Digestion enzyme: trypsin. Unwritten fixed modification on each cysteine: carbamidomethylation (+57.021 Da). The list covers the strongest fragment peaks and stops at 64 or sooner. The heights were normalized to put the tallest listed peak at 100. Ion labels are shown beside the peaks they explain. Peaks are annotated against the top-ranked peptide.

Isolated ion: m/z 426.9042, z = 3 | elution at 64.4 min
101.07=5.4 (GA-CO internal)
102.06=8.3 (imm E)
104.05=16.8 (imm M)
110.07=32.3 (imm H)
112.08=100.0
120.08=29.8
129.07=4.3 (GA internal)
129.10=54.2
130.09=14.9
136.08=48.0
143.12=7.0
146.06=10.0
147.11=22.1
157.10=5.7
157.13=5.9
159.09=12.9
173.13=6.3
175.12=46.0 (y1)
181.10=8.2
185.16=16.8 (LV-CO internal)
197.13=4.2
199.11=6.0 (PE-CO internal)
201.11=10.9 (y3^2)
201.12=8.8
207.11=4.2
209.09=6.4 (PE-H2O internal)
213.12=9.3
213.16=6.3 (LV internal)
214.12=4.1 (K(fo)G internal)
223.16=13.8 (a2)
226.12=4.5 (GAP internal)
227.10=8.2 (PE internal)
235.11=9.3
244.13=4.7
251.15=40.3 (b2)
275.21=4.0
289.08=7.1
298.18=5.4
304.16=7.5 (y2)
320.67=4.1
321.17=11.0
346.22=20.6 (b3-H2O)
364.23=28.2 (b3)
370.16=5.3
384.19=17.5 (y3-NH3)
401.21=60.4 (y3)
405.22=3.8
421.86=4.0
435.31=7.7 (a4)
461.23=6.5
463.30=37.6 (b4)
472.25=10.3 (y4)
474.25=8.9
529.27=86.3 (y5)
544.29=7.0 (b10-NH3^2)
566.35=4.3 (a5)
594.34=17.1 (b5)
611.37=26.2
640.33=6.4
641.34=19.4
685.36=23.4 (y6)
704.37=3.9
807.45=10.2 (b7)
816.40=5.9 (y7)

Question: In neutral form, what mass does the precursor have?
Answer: Using (m/z − 1.00728) × 3, the mass is 1277.691 Da.

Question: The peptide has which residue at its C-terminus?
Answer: Arginine (R).

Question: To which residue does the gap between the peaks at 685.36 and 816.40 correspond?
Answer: The gap equals 131.04 and corresponds to methionine (M), which has a residue mass of 131.04.

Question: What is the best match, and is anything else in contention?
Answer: HLLVMK(fo)GAPER (prob. 90%)